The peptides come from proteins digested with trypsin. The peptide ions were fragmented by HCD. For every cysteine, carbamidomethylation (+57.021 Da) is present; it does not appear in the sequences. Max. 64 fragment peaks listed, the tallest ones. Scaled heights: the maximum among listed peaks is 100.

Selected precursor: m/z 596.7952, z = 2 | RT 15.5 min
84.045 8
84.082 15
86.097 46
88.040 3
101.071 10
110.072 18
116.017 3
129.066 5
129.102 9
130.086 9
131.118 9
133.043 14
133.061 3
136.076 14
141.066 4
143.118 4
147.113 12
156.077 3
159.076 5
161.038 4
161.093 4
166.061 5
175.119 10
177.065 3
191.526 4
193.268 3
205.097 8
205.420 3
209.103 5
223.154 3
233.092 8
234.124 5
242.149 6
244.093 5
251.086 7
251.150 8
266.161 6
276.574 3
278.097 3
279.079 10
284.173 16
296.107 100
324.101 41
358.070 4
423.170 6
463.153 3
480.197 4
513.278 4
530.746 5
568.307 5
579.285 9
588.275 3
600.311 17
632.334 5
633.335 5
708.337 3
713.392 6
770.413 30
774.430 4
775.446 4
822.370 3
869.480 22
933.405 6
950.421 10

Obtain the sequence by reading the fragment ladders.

Precursor record: m/z 596.7952 | charge 2+ | neutral mass 1191.576 Da.

For the y series, read from the C-terminus and start from water plus a proton (19.018):
y1 147.113: +128.095 = K
y2 284.173: +137.060 = H
y4 513.278: +229.105 = a gap, perhaps Q + T
y5 600.311: +87.033 = S
y6 713.392: +113.081 = L/I
y7 770.413: +57.021 = G
y8 869.480: +99.067 = V
Subtract the last y ion from the whole peptide (MH+): 323.10 = a gap, perhaps C(+57.02) + Y

With a proton (1.007) as the starting point, the b ladder from the N-terminus reads:
b2 324.101: +323.094 = a gap, perhaps C(+57.02) + Y
b3 423.170: +99.069 = V
b4 480.197: +57.027 = G

From these steps alone: [323.094]VGLS[229.105]HK. L = Leu or Ile.

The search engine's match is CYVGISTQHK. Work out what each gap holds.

The gap of 323.094 is C[Carbamidomethyl]Y, calculated 323.094.
The gap of 229.105 is TQ, calculated 229.106.
The peptide's calculated mass is 1191.571 Da.

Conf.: very strong
Assignments: 84.045 is imm. Q-NH3; 84.082 is imm. K-NH3; 86.097 is imm. L/I; 101.071 is imm. Q; 110.072 is imm. H; 129.102 is y1-H2O; 130.086 is y1-NH3; 133.043 is a1; 136.076 is imm. Y; 147.113 is y1; 266.161 is y2-H2O; 284.173 is y2; 296.107 is a2; 324.101 is b2; 423.170 is b3; 480.197 is b4; 513.278 is y4; 588.275 is precursor-NH3++; 600.311 is y5; 713.392 is y6; 770.413 is y7; 869.480 is y8